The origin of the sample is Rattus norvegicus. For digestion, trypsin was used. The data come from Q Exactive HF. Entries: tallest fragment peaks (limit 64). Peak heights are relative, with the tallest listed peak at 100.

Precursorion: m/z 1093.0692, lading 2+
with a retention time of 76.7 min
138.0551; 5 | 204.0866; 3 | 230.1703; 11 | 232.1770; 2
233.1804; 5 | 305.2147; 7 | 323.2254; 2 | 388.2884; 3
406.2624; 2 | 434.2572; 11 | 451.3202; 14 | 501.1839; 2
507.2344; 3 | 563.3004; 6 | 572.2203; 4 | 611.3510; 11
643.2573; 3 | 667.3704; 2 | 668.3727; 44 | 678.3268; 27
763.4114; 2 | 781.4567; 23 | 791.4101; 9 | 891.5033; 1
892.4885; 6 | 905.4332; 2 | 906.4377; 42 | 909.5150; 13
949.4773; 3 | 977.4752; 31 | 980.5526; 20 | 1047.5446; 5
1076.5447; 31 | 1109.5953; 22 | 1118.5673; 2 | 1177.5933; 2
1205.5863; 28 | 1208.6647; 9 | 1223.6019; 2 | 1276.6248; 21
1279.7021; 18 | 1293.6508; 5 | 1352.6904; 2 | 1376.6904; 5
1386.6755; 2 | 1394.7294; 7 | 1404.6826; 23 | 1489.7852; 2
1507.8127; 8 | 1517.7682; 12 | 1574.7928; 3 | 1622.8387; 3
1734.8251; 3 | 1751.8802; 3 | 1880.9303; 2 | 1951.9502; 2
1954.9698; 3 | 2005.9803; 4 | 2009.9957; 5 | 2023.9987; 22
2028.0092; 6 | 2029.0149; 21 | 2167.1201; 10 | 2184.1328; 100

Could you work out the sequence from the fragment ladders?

The precursor at m/z 1093.0692 with charge 2+ has a neutral mass of 2184.124 Da.

We read the y series from the C-terminus, starting from water plus a proton (19.018):
y1 451.3202: +432.3024 = K(+304.21)
y2 611.3510: +160.0308 = C(+57.02)
y3 668.3727: +57.0217 = G
y4 781.4567: +113.0840 = L/I
y5 909.5150: +128.0583 = Q
y6 980.5526: +71.0376 = A
y7 1109.5953: +129.0427 = E
y8 1208.6647: +99.0694 = V
y9 1279.7021: +71.0374 = A
y10 1394.7294: +115.0273 = D
y11 1507.8127: +113.0833 = L/I
y12 1622.8387: +115.0260 = D
y13 1751.8802: +129.0415 = E
From the last y ion to the intact peptide (MH+): 433.25 = E with the terminal +304.21

b ladder, read from the N-terminal end, beginning with a proton (1.007):
b1 434.2572: +433.2499 = E with the terminal +304.21
b2 563.3004: +129.0432 = E
b3 678.3268: +115.0264 = D
b4 791.4101: +113.0833 = L/I
b5 906.4377: +115.0276 = D
b6 977.4752: +71.0375 = A
b7 1076.5447: +99.0695 = V
b8 1205.5863: +129.0416 = E
b9 1276.6248: +71.0385 = A
b10 1404.6826: +128.0578 = Q
b11 1517.7682: +113.0856 = L/I
b12 1574.7928: +57.0246 = G
b13 1734.8251: +160.0323 = C(+57.02)
From the last b ion up to MH+ less water: 432.30 = K(+304.21)

The assignment is [+304.2071]-EEDLDAVEAQIGC[+57.0215]K[+304.2071], and calculation gives its mass as 2184.123 Da. Telling L from I takes more than these masses.

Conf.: 99%
Ion assignments: 668.3727 [y3], 906.4377 [b5], 977.4752 [b6], 1076.5447 [b7], 1205.5863 [b8], 678.3268 [b3], 781.4567 [y4], 1404.6826 [b10], 1109.5953 [y7], 1276.6248 [b9], 980.5526 [y6], 1279.7021 [y9], 451.3202 [y1], 909.5150 [y5], 1517.7682 [b11], 611.3510 [y2], 434.2572 [b1], 1208.6647 [y8], 791.4101 [b4], 1507.8127 [y11], 305.2147 [whole tag], 1394.7294 [y10], 563.3004 [b2], 892.4885 [y5-17], 1376.6904 [a10], 1574.7928 [b12], 1622.8387 [y12], 1751.8802 [y13], 949.4773 [a6], 1734.8251 [b13], 406.2624 [a1], 1177.5933 [a8], 763.4114 [a4], 1386.6755 [b10-18]